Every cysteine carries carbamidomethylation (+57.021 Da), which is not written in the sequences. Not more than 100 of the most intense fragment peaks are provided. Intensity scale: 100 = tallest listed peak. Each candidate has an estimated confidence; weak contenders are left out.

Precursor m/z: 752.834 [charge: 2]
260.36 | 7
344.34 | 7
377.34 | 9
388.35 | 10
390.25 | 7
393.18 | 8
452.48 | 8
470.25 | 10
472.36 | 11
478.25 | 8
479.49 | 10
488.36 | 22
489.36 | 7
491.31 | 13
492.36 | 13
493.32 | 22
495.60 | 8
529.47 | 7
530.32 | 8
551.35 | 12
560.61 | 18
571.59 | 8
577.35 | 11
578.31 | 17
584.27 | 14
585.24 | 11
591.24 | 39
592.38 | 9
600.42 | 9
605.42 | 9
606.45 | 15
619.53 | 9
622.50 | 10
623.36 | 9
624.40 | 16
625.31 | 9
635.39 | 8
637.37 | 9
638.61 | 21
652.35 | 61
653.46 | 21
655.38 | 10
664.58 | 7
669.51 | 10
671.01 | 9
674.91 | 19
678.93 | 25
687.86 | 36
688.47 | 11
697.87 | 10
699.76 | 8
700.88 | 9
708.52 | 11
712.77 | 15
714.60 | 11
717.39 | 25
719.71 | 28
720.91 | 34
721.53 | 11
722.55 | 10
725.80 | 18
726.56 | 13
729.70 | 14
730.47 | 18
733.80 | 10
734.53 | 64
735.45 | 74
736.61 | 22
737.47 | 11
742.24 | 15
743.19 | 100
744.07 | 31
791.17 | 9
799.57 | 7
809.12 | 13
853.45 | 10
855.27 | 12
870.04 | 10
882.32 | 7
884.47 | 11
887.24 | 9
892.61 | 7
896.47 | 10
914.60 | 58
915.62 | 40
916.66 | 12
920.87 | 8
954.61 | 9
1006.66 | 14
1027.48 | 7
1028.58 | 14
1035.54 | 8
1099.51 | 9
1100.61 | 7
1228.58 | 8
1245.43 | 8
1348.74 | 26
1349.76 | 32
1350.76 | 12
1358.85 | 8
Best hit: SNM[Oxidation]EIDM[Oxidation]TYQLK (0.99)
Calculated monoisotopic mass: 1503.6585 Da
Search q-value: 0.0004
Protein: Rho-associated protein kinase 2 (Rock2, P70336)
Order not fixed by the main ion series: S1-E4, L11-K12
Labelled peaks: 260.36 is y2; 388.35 is y3; 478.25 is b4; 551.35 is y4; 591.24 is b5; 592.38 is b5 iso1; 635.39 is y5-17; 652.35 is y5; 653.46 is y5 iso1; 799.57 is y6; 853.45 is b7; 914.60 is y7; 915.62 is y7 iso1; 1027.48 is y8; 1228.58 is b10-17; 1245.43 is b10

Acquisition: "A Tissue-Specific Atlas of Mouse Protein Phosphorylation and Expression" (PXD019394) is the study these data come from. The biological source of the sample is Mus musculus. Recorded for this sample: run type: fraction series; material: brain; extract: whole proteome, in-gel tryptic digest; fraction: 3. Peptides were generated by digestion with trypsin. The mass spectrometer used was LTQ Orbitrap, with CID as the fragmentation method. MS2 resolution: low (0.5 m/z tolerance).